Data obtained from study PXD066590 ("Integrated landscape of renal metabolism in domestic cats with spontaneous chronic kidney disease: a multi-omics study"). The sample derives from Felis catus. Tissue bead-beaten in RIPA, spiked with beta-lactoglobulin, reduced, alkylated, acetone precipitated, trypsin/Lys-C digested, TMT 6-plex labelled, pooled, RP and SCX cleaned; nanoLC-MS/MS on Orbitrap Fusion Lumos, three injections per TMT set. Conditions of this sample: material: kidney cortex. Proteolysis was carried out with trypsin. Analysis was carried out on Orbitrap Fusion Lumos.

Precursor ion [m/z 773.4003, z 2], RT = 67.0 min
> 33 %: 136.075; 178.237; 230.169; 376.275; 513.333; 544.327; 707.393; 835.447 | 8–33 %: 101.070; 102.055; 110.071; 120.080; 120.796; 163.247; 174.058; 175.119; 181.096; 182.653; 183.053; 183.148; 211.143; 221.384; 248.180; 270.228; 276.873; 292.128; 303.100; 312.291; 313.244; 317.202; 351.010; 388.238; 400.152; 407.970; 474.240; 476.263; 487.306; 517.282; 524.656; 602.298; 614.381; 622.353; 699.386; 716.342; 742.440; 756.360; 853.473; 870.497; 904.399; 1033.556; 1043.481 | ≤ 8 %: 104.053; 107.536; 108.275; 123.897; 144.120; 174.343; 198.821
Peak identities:
101.070 Q immonium
102.055 E immonium
104.053 M immonium
110.071 H immonium
136.075 Y immonium
174.058 b1
230.169 cleaved tag
303.100 b2
376.275 y1
400.152 b3
513.333 y2
517.282 y6++
614.381 y3
622.353 y8++
742.440 y4
853.473 y5-NH3
870.497 y5
1033.556 y6
Assignment: (+42.01)-MEPLYQQTHK(+229.16) 0.99
Molecular formula: C66[13C]4H109N16[15N]O20S | Theoretical neutral mass: 1544.7860 Da | Share of listed intensity explained: 44% | Bond coverage: 9 of 9 | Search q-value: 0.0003 | Observed mass: 1544.786 Da